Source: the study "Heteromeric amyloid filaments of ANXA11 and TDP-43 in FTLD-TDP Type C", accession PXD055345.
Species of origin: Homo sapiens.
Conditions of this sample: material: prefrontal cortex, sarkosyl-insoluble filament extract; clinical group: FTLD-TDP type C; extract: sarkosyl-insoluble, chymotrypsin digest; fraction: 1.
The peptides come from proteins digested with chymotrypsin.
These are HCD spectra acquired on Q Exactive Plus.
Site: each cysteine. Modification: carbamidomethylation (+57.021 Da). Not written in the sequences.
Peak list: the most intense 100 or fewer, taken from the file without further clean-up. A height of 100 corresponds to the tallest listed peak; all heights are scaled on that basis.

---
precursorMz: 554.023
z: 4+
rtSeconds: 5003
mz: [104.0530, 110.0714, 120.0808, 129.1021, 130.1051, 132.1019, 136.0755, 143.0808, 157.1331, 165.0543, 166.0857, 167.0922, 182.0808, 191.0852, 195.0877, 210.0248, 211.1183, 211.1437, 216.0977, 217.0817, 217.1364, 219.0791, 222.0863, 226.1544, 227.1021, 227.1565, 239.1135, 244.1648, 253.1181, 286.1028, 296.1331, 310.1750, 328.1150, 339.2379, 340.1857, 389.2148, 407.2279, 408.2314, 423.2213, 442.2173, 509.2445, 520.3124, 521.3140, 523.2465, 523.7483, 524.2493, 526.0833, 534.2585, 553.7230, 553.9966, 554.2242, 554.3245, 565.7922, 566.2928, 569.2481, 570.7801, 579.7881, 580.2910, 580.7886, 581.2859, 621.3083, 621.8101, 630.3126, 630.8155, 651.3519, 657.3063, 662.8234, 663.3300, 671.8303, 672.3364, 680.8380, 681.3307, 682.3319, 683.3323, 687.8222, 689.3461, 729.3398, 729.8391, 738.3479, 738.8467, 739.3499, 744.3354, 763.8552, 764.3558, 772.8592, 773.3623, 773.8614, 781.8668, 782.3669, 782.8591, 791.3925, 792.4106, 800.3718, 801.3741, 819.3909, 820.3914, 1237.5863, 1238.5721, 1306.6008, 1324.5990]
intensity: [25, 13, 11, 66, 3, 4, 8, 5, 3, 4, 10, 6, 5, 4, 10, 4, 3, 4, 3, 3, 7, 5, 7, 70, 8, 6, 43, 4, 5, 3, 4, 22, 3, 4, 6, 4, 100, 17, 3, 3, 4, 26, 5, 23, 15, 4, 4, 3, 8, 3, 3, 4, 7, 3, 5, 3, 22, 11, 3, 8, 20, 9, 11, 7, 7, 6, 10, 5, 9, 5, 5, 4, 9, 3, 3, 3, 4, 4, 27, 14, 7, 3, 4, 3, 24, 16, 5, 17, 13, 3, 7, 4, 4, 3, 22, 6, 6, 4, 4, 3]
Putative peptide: THGCILHPELTTDSMIPKY (99%)
Molecular formula: C97H153N25O30S2; Theoretical neutral mass: 2212.0657 Da; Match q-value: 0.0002; Protein's organism: Homo sapiens; Residues whose order the peaks leave open: T1-H2, C4-I5, P8-E9
Peaks accounted for: 104.0530 -> imm. M | 110.0714 -> imm. H | 136.0755 -> imm. Y | 167.0922 -> internal HG-CO | 182.0808 -> y1 | 191.0852 -> internal SM-CO | 195.0877 -> internal HG | 211.1183 -> a2 | 211.1437 -> internal IP | 217.0817 -> internal TD | 219.0791 -> internal SM | 226.1544 -> internal PK | 227.1021 -> internal PE | 227.1565 -> internal PK isotope | 239.1135 -> b2 | 296.1331 -> b3 | 310.1750 -> y2 | 339.2379 -> internal IPK | 340.1857 -> internal PEL | 389.2148 -> y3-H2O | 407.2279 -> y3 | 408.2314 -> y3 isotope | 520.3124 -> y4 | 521.3140 -> y4 isotope | 523.2465 -> b9++ | 523.7483 -> b9++ isotope | 524.2493 -> b9++ 2nd isotope | 569.2481 -> b5 | 570.7801 -> b10-H2O++ | 579.7881 -> b10++ | 580.2910 -> b10++ isotope | 580.7886 -> b10++ 2nd isotope | 621.3083 -> b11-H2O++ | 621.8101 -> b11-H2O++ isotope | 630.3126 -> b11++ | 630.8155 -> b11++ isotope | 651.3519 -> y5 | 657.3063 -> internal PELTTD | 671.8303 -> b12-H2O++ | 672.3364 -> b12-H2O++ isotope | 680.8380 -> b12++ | 682.3319 -> b6 | 683.3323 -> b6 isotope | 729.3398 -> b13-H2O++ | 729.8391 -> b13-H2O++ isotope | 738.3479 -> b13++ | 738.8467 -> b13++ isotope | 739.3499 -> b13++ 2nd isotope | 772.8592 -> b14-H2O++ | 773.3623 -> b14-H2O++ isotope | 773.8614 -> b14-H2O++ 2nd isotope | 781.8668 -> b14++ | 782.3669 -> b14++ isotope | 791.3925 -> a7 | 819.3909 -> b7 | 820.3914 -> b7 isotope